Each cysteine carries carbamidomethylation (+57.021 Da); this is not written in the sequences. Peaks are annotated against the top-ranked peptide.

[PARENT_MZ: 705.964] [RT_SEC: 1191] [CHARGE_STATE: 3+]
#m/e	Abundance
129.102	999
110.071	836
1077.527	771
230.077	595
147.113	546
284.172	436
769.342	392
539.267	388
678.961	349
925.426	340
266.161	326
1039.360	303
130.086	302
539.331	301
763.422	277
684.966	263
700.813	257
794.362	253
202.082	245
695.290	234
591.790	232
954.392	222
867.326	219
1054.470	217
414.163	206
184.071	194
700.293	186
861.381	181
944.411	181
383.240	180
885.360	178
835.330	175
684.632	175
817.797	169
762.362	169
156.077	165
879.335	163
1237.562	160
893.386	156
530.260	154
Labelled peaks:
147.113 y1
284.172 y2
383.240 y3
539.331 y5
763.422 y7
1077.527 y10
539.267 y10++
1237.562 y11
700.813 y12++
769.342 y13++
893.386 y15++
230.077 b2
879.335 b7
1039.360 b8
817.797 b14++
867.326 b15++
129.102 y1-H2O
130.086 y1-NH3
266.161 y2-H2O
530.260 y10-H2O++
861.381 y15-CH4SO++
414.163 b4-H2O
202.082 a2
684.632 prec-CH4SO+++
700.293 prec-NH3+++
110.071 immonium H
684.966 prec-CH4SO+++ iso1
Candidate: NDTTM(+15.99)HYCPGCSHGVVHK
Match confidence: very strong
Competing matches: n/a
Modifications: oxidation on M5
Calculated monoisotopic mass: 2114.8721 Da
Intensity explained: 76%
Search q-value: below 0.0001
Measured neutral mass: 2114.870 Da
Residues whose order the peaks leave open: N1-D2, T4-M5, P9-C11, S12-H13

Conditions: Sample: Prevotella intermedia ATCC 25611 = DSM 20706. Experimental condition: strain: ATCC 25611; medium: brain-heart infusion and tryptic soy broth with hemin, vitamin K and cysteine; time: 24 h growth. Digestion was done with trypsin. Note that the instrument was Orbitrap Fusion Lumos.